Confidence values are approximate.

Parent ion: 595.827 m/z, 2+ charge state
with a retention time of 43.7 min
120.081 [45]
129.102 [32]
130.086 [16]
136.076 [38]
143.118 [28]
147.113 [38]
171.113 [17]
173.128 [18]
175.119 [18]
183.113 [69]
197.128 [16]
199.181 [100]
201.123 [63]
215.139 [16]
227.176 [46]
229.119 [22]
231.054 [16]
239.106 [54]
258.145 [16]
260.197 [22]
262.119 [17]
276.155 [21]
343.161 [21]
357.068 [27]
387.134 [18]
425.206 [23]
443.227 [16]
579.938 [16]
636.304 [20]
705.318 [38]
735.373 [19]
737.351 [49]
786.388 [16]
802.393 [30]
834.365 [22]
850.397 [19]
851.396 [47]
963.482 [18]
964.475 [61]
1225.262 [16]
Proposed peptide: LLLNTTC(+57.02)DLK (confidence 0.50); else LLINTTC(+57.02)DLK (confidence 0.50)
Neutral mass: 1189.639 Da
What each peak is, assuming the first: 129.10 [y1-H2O], 130.09 [y1-NH3], 147.11 [y1], 199.18 [a2], 227.18 [b2], 260.20 [y2], 636.30 [y5], 737.35 [y6], 834.37 [y7-NH3], 851.40 [y7], 964.48 [y8]

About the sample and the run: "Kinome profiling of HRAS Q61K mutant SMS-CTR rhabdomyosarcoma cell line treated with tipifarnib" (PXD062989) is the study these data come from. The specimen is from Homo sapiens. Sample details: strain: SMS-CTR; material: rhabdomyosarcoma cell line; genotype: HRAS Q61K mutant; extract: multiplexed kinase inhibitor bead enrichment. The protein sample was treated with trypsin for digestion. Acquired on Q Exactive HF with HCD.